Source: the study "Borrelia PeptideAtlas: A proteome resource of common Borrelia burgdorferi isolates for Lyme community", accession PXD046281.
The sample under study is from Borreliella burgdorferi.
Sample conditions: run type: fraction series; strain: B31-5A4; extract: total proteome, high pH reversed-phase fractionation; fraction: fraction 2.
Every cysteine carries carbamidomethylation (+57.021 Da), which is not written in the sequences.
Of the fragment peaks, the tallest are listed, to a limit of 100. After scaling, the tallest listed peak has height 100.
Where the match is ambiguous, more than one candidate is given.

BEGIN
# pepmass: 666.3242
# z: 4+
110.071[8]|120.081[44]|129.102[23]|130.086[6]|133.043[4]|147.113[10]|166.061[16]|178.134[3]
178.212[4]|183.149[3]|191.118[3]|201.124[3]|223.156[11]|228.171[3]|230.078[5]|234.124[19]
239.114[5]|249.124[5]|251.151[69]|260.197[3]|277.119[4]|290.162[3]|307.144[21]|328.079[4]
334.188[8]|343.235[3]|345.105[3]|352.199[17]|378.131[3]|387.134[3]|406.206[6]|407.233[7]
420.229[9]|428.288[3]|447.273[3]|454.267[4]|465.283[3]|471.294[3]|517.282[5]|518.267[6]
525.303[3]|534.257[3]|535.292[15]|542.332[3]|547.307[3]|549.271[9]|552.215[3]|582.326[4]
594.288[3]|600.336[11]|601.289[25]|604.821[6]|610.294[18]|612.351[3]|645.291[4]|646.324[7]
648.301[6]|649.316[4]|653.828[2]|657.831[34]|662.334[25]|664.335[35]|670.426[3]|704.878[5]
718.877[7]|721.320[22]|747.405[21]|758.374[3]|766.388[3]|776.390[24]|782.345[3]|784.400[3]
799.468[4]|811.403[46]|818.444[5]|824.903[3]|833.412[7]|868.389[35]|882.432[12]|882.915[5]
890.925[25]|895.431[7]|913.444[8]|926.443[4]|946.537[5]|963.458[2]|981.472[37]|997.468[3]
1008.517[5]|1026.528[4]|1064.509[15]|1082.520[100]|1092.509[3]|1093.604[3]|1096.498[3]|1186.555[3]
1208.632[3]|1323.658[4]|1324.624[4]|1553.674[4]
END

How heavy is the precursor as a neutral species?
Mass (neutral) 2661.268 Da, computed as (m/z − 1.00728) × 4.

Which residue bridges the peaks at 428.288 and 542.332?
Between the peaks lies a gap of 114.044, matching asparagine (N), for which the residue mass is 114.043.

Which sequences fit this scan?
KVSINKEFFDDLDNDAFEQM[+15.9949]IK
Confidence: confident

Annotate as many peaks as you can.
120.081: immonium F
129.102: y(1)-H2O
130.086: y(1)-NH3
147.113: y(1)
228.171: b(2)
260.197: y(2)
343.235: y(3)-CH4SO
345.105: DND internal
378.131: FDD internal
406.206: y(6)++
407.233: y(3)
428.288: b(4)
471.294: y(4)-CH4SO
517.282: y(4)-H2O
518.267: y(4)-NH3
525.303: b(5)-NH3
535.292: y(4)
542.332: b(5)
547.307: b(9)++
552.215: FEQM[+15.9949] internal
594.288: b(15)+++
600.336: y(5)-CH4SO
604.821: b(10)++
646.324: y(5)-H2O
662.334: b(11)++
664.335: y(5)
670.426: b(6)
718.877: b(12)++
747.405: y(6)-CH4SO
776.390: b(13)++
799.468: b(7)
811.403: y(6)
818.444: y(7)-CH4SO
824.903: b(14)-NH3++
833.412: b(14)++
890.925: b(15)++
926.443: b(16)++
946.537: b(8)
997.468: y(8)
1093.604: b(9)
1208.632: b(10)
1323.658: b(11)

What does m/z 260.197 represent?
The peak at m/z 260.197 is the ion y(2), which here means the last 2 residues (IK), charge 1+.